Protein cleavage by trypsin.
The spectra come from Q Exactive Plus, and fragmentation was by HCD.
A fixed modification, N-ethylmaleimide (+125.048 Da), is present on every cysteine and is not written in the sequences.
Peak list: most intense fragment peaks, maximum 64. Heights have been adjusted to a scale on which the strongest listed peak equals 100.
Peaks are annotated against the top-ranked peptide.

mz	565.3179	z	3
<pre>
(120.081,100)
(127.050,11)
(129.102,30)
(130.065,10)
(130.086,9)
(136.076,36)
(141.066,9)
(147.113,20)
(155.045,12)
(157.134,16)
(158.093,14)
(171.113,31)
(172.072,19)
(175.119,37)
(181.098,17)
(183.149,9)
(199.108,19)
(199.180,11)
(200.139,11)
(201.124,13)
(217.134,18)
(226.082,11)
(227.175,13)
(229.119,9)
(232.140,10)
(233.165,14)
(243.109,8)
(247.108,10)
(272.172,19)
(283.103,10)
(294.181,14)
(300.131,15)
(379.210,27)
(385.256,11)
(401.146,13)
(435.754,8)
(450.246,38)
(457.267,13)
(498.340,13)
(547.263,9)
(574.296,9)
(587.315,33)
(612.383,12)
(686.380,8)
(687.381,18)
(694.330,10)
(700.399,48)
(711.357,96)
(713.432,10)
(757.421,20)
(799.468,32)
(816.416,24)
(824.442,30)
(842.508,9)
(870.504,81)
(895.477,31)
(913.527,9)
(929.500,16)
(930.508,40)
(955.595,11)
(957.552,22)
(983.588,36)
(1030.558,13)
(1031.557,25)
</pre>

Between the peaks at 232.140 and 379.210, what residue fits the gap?
Subtraction gives 147.070, which matches the residue mass of phenylalanine (F) (147.068).

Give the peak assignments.
F immonium: 120.081
y(6): 711.357
b(8): 870.504
b(6): 700.399
y(4): 450.246
y(1): 175.119
b(9): 983.588
b(5): 587.315
b(7): 799.468
y(8): 895.477
VA internal: 171.113
y(7): 824.442
y(3): 379.210
y(1)-17: 158.093
b(2): 201.124
a(9): 955.595
y(6)-17: 694.330
y(2): 232.140
y(5)-17: 547.263
a(8): 842.508
b(8)^2: 435.754

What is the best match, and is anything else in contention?
LSRTEIVALFNAFGR
Est. probability: 0.99
Not ruled out: none

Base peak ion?
At m/z 120.081: F immonium, corresponding to the immonium ion of phenylalanine.